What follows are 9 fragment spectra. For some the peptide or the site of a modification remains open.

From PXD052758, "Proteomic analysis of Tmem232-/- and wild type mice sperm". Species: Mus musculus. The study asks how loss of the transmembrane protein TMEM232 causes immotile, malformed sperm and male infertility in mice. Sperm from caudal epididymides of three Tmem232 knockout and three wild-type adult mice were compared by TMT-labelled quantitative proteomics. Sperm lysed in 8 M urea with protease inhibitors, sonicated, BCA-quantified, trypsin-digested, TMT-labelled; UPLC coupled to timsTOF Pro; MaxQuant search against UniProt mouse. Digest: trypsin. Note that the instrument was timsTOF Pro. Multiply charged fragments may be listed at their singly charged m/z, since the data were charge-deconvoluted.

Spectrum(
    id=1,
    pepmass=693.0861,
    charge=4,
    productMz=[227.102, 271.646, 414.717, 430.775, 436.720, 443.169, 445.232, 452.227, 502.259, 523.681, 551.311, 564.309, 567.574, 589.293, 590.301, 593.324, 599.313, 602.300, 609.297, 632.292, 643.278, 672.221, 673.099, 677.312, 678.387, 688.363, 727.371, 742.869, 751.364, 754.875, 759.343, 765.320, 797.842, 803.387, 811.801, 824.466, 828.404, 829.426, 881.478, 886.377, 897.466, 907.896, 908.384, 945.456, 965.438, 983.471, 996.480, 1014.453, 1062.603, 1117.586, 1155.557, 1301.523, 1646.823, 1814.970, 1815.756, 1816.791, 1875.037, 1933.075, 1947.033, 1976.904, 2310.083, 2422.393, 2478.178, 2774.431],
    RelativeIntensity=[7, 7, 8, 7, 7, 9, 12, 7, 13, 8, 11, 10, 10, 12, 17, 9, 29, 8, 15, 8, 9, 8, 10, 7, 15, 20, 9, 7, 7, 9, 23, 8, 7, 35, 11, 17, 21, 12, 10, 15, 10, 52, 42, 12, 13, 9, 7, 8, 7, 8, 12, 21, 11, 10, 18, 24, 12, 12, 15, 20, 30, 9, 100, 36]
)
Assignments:
y4	502.259
y5 +S	589.293
y6 +V	688.363
y7 +D	803.387
y11	1301.523
y13(2+) +LD	765.320
y16(2+) +PST	907.896
y21	2310.083
y21(2+)	1155.557
y23 +PA	2478.178
b8-18	824.466
Likeliest peptide: YKPAPLATLPSTLDPAEYDVSPETR with a calcium ion in place of two protons (+37.947 Da); the site is not settled (40%)

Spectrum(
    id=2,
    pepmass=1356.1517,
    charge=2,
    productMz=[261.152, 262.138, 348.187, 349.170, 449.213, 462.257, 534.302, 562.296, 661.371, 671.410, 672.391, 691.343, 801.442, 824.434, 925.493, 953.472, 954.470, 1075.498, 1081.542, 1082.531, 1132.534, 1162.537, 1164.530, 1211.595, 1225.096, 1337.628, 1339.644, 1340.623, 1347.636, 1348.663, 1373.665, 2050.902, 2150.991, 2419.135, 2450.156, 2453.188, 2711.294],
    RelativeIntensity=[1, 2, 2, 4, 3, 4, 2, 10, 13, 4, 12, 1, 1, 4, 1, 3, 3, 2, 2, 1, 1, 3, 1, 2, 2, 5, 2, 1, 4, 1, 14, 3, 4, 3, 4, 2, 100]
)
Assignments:
y2 +N(deam)K	262.138
y3 +S	349.170
y4 +L	462.257
y6 +PI	672.391
y7 +E	801.442
y12	1373.665
y17	2050.902
y18(2+) +V	1075.498
y20(2+) +WL	1225.096
b3 +YVW	449.213
b4 +L	562.296
b5 +V	661.371
b6 +Y	824.434
b7 +E	953.472
b8 +Q	1081.542
b20	2450.156
precursor-17(2+)	1347.636
precursor	2711.294
b7 iso1	954.470
Likeliest peptide: YVWLVYEQEQPLSC(cam)DEPILSN(deam)K (98%)
Explained intensity: 83% | From protein: Phosphatidylethanolamine-binding protein 1 (Pebp1, P70296) | Location: 120-141

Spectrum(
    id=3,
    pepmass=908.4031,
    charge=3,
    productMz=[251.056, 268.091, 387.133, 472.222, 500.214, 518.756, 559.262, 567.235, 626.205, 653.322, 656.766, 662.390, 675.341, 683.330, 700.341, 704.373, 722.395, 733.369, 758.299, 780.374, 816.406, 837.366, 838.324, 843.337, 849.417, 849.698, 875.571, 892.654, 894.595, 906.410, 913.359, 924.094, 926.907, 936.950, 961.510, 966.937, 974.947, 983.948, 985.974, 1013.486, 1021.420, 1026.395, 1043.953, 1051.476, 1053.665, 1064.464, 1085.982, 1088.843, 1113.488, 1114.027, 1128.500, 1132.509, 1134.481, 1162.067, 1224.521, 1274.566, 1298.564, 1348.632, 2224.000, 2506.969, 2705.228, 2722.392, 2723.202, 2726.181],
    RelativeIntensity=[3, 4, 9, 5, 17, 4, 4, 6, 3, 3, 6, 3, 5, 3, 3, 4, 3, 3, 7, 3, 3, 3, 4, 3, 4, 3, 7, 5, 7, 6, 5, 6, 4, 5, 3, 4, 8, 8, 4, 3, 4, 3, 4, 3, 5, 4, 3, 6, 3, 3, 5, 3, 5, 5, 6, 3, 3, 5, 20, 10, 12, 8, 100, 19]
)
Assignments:
y8(2+)	518.756
y12(2+)	683.330
y18(2+)	983.948
y20 +PC(cam)	2224.000
b3 +C(pyrocam)KD	387.133
b4 +L	500.214
b22(2+)	1224.521
y12-17	1348.632
y17-17(2+)	926.907
y18-18(2+)	974.947
a4	472.222
Likeliest peptide: C(pyrocam)KDLPC(cam)PGTC(cam)SVQGGSHIFTFDEK (40%)

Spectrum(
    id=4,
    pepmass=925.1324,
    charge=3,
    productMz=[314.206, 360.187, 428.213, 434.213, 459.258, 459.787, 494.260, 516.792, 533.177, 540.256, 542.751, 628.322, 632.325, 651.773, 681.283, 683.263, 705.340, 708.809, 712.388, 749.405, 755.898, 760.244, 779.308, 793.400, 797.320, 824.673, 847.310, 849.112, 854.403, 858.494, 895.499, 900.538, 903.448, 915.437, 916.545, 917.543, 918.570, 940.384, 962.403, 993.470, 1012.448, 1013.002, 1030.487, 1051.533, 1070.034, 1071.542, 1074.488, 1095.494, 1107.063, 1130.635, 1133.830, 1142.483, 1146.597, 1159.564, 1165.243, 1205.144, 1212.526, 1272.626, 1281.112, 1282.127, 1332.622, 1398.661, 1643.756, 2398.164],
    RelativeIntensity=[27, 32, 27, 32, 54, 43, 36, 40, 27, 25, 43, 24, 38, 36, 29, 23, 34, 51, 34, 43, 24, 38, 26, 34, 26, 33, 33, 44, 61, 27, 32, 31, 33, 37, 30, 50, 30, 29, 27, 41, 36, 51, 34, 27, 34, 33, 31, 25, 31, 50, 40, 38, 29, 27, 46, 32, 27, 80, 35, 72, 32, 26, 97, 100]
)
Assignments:
y8	916.545
y10 +VD	1130.635
y19(2+)	1070.034
y22 +TSA	2398.164
y23(2+) +Y	1281.112
b15	1643.756
y23-17(2+)	1272.626
b4-18	459.258
Likeliest peptide: IVYTSADGTEINEVEVDPITTFPLK, carrying a sodium ion in place of a proton (+21.982 Da) at an undetermined site (40%)

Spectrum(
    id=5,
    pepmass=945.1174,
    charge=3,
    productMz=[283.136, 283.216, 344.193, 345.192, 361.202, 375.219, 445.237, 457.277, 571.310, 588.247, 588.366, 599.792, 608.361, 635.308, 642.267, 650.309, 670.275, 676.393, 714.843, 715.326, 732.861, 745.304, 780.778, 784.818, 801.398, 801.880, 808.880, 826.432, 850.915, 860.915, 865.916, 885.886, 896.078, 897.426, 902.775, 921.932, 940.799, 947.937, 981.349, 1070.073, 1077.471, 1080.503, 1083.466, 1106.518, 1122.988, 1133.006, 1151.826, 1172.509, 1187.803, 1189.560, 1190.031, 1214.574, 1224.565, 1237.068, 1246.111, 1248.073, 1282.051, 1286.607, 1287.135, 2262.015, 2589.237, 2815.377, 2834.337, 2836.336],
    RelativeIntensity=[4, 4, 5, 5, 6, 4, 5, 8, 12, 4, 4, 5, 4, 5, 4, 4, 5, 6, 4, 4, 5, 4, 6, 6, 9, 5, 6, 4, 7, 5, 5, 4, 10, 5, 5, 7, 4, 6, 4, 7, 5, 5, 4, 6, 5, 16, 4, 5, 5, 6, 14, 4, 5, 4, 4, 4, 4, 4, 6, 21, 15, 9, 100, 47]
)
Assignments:
y3 +VDK	361.202
y16(2+)	921.932
y19(2+) +ATE(na)	1083.466
y23	2589.237
b3 +FPV	344.193
b4 +L	457.277
b22(2+)	1237.068
b23(2+) +V	1286.607
y20-18(2+)	1122.988
Likeliest peptide: FPVLNPATEEVIC(cam)HVEEGDKADVDK + a sodium ion in place of a proton (+21.982 Da) (site open) (35%)

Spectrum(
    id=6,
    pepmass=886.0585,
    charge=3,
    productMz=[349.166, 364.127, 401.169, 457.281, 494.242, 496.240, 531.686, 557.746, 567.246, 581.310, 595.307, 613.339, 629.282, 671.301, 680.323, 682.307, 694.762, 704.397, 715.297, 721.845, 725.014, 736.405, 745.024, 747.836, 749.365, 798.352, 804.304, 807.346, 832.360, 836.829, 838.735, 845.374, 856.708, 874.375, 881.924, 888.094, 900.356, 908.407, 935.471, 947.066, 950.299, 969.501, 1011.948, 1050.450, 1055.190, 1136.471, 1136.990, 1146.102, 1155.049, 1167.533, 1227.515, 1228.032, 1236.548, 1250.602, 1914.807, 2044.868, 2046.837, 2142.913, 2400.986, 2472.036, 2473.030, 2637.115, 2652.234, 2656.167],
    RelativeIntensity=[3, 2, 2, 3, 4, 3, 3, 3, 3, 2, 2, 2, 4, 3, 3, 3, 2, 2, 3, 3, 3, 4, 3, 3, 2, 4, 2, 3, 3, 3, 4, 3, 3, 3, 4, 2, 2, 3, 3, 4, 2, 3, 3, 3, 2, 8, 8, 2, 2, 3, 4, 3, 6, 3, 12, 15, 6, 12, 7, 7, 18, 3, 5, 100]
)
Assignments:
y4	457.281
y10	1167.533
y17	1914.807
y19 +VE	2142.913
y20(2+) +E	1136.471
y21 +E	2400.986
y22 +A	2472.036
y22(2+)	1236.548
b9	969.501
y22-18(2+)	1227.515
y22-17(2+)	1228.032
b5-18	496.240
b6-18	595.307
precursor	2656.167
y22 iso1	2473.030
Likeliest peptide: ALAEEVEVQDGPNDDGEMFMRPGK plus a sodium ion in place of a proton (+21.982 Da), site not determined (40%)

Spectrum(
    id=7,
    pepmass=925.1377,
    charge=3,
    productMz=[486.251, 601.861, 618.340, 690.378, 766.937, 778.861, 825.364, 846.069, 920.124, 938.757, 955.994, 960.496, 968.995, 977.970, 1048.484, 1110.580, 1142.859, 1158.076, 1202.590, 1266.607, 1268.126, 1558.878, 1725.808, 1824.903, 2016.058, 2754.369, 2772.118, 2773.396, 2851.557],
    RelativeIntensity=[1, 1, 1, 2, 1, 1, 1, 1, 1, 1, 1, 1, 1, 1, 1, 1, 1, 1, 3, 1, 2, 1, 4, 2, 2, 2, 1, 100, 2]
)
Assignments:
y6	690.378
y22(2+)	1266.607
b4	486.251
b17(2+)	968.995
precursor	2773.396
Likeliest peptide: IKEDEDDKTVMDLAVVLFETATLR with a sodium ion in place of a proton (+21.982 Da); the site is not settled (40%)

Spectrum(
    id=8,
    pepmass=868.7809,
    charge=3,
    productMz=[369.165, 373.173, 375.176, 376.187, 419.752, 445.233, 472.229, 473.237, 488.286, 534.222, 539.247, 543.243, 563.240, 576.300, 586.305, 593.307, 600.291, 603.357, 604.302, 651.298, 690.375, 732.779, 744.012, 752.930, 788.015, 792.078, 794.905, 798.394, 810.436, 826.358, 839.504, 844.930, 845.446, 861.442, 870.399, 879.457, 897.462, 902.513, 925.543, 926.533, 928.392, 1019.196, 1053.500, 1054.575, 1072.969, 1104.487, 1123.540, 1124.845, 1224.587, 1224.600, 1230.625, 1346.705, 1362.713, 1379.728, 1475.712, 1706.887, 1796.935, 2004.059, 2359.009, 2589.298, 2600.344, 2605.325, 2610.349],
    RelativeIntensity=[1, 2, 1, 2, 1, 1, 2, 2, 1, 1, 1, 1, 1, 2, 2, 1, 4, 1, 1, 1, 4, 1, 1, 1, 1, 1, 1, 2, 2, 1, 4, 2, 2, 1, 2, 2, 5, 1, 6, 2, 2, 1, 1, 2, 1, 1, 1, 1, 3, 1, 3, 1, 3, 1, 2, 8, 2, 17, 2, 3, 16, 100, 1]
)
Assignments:
y8(2+)	419.752
y9 +S	925.543
y10 +E	1054.575
y13 +PVE	1379.728
y13(2+)	690.375
y16 +PET	1706.887
y19 +PLS	2004.059
b4	373.173
b6 +VQ	600.291
b8 +PL	810.436
b9 +S	897.462
b12 +PET	1224.600
y13-17	1362.713
y16-18(2+)	844.930
y16-17(2+)	845.446
b9-18	879.457
Likeliest peptide: ASVDVQPLSPETPVEESPGVDLPLK at M+1 (90%)
Explained intensity: 25% | From protein: Fibrous sheath CABYR-binding protein (Fscb, A1EGX6) | Location: 957-981

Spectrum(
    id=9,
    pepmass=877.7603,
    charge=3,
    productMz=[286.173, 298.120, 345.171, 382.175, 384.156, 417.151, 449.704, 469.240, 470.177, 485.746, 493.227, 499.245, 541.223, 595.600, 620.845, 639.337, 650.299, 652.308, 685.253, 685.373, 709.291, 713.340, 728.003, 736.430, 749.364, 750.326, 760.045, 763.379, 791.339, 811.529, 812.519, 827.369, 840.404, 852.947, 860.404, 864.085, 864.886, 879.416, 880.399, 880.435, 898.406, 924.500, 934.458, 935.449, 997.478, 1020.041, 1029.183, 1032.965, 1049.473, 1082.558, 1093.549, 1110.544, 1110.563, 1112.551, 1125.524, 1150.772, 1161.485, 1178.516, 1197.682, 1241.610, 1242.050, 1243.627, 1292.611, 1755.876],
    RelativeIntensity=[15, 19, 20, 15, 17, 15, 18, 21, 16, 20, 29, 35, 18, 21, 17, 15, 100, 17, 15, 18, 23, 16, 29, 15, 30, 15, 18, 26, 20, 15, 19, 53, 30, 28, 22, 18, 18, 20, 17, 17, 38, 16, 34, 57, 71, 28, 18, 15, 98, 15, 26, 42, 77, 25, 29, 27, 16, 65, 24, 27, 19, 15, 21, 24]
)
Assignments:
y6	650.299
y7 +V	749.364
y9 +GQ	934.458
y10 +N(deam)	1049.473
y11 +E	1178.516
b7	827.369
b8 +A	898.406
b9 +V	997.478
b10 +L	1110.563
b11 +M	1241.610
y3-18	345.171
y8-17	860.404
y11-17	1161.485
b8-18	880.399
b10-17	1093.549
Likeliest peptide: TPEIQEEAVLMVLEN(deam)GQVSAEESK (90%)
Explained intensity: 40% | From protein: Caldesmon 1 (Cald1, E9QA15) | Location: 214-237